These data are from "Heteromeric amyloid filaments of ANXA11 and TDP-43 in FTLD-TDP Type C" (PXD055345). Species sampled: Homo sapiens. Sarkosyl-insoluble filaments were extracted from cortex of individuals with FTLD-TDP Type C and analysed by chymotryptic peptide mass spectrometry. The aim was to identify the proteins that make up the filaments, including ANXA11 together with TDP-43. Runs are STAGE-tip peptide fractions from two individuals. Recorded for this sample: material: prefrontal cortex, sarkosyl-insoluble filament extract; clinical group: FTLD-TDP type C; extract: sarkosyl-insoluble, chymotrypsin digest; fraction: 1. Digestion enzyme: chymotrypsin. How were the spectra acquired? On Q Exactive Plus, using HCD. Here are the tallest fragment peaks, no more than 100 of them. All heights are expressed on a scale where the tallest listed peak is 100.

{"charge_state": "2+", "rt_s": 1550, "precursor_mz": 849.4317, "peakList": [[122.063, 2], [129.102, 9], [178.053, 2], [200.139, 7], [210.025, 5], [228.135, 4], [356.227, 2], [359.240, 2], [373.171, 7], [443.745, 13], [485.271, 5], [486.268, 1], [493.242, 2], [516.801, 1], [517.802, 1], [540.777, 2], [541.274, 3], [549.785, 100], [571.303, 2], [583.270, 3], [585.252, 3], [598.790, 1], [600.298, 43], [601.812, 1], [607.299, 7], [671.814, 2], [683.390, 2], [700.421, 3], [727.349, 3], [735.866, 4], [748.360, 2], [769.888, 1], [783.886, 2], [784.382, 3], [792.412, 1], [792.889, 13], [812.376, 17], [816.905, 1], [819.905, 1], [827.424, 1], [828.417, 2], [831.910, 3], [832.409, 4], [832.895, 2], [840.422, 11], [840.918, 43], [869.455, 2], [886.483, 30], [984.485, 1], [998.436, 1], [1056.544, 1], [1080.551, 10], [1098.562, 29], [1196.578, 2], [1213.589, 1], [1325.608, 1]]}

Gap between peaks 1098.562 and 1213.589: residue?
It works out to 115.027, which fits aspartate (D) (residue mass 115.027).

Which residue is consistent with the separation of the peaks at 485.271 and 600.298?
Observed difference: 115.027. Matching residue: aspartate (D). Residue mass: 115.027.

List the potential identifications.
NIKEDPDGENARRAL
Estimated probability: 0.99

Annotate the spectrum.
  200.139 a2
  228.135 b2
  356.227 b3
  359.240 y3
  373.171 int. KED
  443.745 y8²⁺
  485.271 b4
  540.777 y10-H2O²⁺
  541.274 y10-NH3²⁺
  549.785 y10²⁺
  583.270 b5-NH3
  598.790 y11-NH3²⁺
  600.298 b5
  607.299 y11²⁺
  671.814 y12²⁺
  683.390 y6-NH3
  700.421 y6
  727.349 y13-NH3²⁺
  735.866 y13²⁺
  748.360 b13²⁺
  783.886 b14²⁺
  784.382 a7
  792.412 y14²⁺
  812.376 b7
  840.422 precursor-H2O²⁺
  840.918 precursor-NH3²⁺
  869.455 y8-NH3
  886.483 y8
  984.485 y9-NH3
  998.436 b9
  1080.551 y10-H2O
  1098.562 y10
  1213.589 y11
  1325.608 y12-NH3

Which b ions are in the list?
b2, b3, b4, b5, b7, b9, b13 and b14.